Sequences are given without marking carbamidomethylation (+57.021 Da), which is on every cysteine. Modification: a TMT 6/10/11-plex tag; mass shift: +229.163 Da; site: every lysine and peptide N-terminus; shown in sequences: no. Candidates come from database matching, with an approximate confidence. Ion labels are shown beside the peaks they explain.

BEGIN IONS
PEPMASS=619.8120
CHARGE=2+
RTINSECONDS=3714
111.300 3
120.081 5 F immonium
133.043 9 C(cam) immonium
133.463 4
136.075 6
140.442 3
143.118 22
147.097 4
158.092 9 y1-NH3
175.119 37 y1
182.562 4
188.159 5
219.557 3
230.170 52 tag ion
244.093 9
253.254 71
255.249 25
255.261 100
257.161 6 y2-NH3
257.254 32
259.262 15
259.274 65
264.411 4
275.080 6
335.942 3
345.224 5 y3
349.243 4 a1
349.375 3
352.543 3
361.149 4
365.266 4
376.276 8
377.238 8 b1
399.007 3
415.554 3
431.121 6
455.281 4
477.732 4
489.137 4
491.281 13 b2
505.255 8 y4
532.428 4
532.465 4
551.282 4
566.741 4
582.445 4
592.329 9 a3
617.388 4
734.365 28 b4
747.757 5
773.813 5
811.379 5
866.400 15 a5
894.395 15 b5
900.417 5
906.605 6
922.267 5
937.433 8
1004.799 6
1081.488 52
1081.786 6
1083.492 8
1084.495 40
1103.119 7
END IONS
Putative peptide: FNENCAVR (confidence 0.95)
PTMs: only the fixed ones
Theoretical neutral mass: 1237.6076 Da
Measured neutral mass: 1237.609 Da
Order not shown by the fragments: E3-N4, A6-V7

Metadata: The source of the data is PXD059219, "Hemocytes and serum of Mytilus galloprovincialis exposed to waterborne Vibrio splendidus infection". Origin (species): Mytilus galloprovincialis. Sample conditions: run type: fraction series; material: hemocytes; tmt mix: 5 control and 5 Vibrio splendidus infected pools; fraction: high pH fraction 3. Enzymatic digestion was performed using trypsin. Note that the instrument was LTQ Orbitrap Elite.